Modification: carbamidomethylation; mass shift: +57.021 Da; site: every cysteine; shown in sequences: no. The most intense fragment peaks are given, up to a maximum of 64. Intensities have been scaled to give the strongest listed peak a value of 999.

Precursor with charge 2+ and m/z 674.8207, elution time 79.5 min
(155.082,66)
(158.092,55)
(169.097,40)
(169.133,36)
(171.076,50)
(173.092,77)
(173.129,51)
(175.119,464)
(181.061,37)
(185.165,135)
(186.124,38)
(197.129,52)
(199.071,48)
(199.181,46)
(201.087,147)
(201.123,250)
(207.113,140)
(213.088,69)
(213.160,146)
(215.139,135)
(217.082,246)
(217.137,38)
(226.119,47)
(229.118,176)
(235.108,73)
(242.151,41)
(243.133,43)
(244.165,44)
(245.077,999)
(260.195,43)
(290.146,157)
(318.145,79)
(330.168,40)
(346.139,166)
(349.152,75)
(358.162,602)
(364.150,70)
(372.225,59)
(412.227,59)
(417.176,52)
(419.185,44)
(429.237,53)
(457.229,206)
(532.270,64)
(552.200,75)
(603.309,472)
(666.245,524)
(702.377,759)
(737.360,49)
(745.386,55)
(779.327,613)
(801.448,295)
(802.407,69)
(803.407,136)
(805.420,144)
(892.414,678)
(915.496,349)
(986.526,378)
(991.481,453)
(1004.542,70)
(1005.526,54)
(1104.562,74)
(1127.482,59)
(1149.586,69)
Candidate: DEIVLINCCGR (prob. 99%)
Modifications: only the fixed ones
Chemical formula: C54H93N17O19S2
Calculated monoisotopic mass: 1347.6275 Da
Matched intensity: 51%
Ions assigned: 245.077 = b_2 | 892.414 = y_7 | 779.327 = y_6 | 358.162 = b_3 | 666.245 = y_5 | 175.119 = y_1 | 991.481 = y_8 | 217.082 = a_2 | 457.229 = b_4 | 213.160 = internal IV | 185.165 = internal IV-CO | 215.139 = internal EI-CO | 552.200 = y_4 | 1104.562 = y_9 | 158.092 = y_1-NH3 | 429.237 = a_4 | 243.133 = internal EI | 330.168 = a_3

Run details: Cleavage enzyme: trypsin. Source instrument: Q Exactive.